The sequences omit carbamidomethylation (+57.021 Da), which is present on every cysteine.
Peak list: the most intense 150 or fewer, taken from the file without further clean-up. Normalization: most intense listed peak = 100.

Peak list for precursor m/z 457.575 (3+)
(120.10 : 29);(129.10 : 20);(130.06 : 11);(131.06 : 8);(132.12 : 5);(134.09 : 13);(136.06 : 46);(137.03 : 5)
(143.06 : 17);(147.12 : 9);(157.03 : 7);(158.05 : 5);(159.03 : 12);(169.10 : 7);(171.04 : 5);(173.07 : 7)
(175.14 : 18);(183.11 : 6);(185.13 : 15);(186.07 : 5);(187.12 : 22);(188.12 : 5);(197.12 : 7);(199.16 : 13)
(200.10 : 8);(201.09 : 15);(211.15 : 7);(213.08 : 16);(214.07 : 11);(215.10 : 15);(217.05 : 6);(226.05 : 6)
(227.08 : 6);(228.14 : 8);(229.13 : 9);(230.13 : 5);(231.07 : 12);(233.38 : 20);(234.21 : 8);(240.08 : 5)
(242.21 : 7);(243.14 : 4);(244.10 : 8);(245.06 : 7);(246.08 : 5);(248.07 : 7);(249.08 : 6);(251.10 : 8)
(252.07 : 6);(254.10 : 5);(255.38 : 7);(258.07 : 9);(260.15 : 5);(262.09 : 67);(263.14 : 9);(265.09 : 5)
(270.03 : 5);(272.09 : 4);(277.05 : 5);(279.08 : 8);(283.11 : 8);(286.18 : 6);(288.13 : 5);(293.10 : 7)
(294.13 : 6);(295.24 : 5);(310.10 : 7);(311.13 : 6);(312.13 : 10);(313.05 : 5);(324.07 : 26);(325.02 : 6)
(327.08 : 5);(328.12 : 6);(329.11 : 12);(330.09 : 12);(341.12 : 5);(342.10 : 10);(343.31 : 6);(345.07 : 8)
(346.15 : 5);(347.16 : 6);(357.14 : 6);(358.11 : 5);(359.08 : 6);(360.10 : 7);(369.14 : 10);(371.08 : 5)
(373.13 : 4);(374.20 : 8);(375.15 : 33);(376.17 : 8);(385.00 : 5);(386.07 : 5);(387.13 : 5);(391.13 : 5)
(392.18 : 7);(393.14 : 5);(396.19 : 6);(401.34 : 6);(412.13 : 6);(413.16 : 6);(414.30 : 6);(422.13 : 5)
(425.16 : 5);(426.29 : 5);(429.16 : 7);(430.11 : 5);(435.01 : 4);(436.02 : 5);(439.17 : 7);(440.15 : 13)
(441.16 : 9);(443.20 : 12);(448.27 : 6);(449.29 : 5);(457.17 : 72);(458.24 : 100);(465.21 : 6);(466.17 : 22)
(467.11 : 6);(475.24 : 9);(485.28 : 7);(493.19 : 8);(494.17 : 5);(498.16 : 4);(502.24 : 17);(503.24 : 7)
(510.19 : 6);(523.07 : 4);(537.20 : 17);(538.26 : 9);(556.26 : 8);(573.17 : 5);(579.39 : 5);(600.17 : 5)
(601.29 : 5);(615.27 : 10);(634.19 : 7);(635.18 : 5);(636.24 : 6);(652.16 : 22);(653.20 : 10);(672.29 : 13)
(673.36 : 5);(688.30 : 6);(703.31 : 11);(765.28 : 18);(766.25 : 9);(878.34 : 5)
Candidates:
- YDITIIDAPGHR 99%
Mods: none | Formula: C61H95N17O19 | Calculated monoisotopic mass: 1369.6990 Da | Cleavages seen: 10 of 11 | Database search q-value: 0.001 | Protein: Elongation factor 1-alpha (A0A913XGE3) | Position in protein: 88-99 | Taxon: Exaiptasia diaphana
What each peak is:
Y immonium	136.06
y1+	175.14
b2+	279.08
y2+	312.13
b6++	360.10
y3+	369.14
b3+	392.18
y4+	466.17
y4+ M+1	467.11
b4+	493.19
y5+	537.20
y6+	652.16
y6+ M+1	653.20
y7+	765.28
y7+ M+1	766.25
y8+	878.34

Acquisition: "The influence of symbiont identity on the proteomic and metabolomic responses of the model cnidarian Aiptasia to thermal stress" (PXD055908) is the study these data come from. The sample material stems from Exaiptasia diaphana. Sample details: material: host tissue fraction (symbionts removed). Enzymatic digestion was performed using trypsin. MS instrument: Orbitrap Fusion Lumos | fragmentation: HCD. Fragments were measured at unit resolution, so match them within 0.5 m/z.